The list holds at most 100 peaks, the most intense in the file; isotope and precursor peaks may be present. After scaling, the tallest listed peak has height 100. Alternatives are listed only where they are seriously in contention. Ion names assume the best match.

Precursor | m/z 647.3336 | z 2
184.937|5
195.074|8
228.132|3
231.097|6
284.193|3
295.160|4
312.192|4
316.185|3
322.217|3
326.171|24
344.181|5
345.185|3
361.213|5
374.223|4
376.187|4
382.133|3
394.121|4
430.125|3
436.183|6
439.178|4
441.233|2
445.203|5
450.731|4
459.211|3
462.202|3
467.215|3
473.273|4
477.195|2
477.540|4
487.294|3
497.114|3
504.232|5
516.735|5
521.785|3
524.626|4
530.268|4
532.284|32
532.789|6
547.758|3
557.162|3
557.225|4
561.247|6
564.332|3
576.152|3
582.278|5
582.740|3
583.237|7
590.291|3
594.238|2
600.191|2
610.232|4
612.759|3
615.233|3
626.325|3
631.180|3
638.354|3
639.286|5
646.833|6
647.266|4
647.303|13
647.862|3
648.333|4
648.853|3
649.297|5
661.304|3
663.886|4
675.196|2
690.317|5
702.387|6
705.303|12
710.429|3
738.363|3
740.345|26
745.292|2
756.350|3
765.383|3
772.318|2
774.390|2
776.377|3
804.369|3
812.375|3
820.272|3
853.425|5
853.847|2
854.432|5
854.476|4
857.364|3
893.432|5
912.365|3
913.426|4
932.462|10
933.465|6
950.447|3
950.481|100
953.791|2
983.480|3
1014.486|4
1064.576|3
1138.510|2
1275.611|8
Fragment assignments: 361.213 -> y3 | 740.345 -> y6 | 853.425 -> y7 | 950.481 -> y8 | 532.284 -> y9^2 | 231.097 -> b2 | 344.181 -> b3 | 441.233 -> b4 | 459.211 -> y4-NH3 | 932.462 -> y8-H2O | 326.171 -> b3-H2O | 316.185 -> a3 | 312.192 -> int. TLP | 394.121 -> int. YDD | 705.303 -> int. PLTYDD | 532.789 -> y9^2 13C | 854.432 -> y7 13C | 933.465 -> y8-H2O 13C
Peptide matches:
1) ETLPLTYDDVK (confidence 99%)
Monoisotopic mass: 1292.6500 Da; Intensity explained: 46%; Observed mass: 1292.653 Da; Order not shown by the fragments: E1-T2, T6-D8, D9-K11

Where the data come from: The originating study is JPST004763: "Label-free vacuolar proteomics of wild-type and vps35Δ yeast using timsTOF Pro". Derived from Saccharomyces cerevisiae. Recorded for this sample: strain: BY4741; material: isolated vacuoles; genotype: wild type; time: stationary phase. Proteins were proteolysed with trypsin. The mass spectrometer was timsTOF Pro.